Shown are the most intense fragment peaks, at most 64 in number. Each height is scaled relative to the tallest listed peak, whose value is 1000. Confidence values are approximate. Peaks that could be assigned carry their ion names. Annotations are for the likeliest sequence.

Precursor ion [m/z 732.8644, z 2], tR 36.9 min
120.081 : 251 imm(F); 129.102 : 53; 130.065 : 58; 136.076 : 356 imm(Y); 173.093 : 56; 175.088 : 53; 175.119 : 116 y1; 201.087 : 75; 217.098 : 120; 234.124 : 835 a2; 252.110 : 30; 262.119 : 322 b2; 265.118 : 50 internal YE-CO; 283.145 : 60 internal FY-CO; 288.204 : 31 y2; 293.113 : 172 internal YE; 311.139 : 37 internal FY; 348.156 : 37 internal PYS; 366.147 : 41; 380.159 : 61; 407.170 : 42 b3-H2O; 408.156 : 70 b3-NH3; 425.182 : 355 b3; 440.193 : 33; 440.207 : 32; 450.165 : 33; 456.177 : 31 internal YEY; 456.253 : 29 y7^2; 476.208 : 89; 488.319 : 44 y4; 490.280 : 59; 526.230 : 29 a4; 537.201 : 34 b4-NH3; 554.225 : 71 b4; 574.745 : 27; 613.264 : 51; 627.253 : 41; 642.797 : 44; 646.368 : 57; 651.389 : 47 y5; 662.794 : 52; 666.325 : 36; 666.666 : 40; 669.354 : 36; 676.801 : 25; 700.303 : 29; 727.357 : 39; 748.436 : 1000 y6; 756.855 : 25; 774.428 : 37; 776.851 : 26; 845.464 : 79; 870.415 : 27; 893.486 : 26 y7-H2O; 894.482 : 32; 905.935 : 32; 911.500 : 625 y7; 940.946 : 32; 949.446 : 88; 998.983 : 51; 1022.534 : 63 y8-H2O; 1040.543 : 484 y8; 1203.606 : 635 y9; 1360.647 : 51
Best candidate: NFYEYPYSIIR
Confidence: 99%
Modifications: none | Elemental formula: C71H97N15O19 | Monoisotopic mass: 1463.7085 Da | Intensity explained: 77% | Cleavages seen: 8 of 10 | Neutral mass: 1463.714 Da | Residues whose order the peaks leave open: N1-F2, S8-I9

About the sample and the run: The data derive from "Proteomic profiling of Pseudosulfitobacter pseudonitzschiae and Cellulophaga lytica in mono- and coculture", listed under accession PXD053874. The study's record names Cellulophaga lytica and Pseudosulfitobacter pseudonitzschiae. Recorded for this sample: material: cells from agar colonies; medium: RMAR agar (1.2% agar). Peptides were generated by digestion with trypsin. Spectra from Orbitrap Exploris 480, fragmentation method HCD.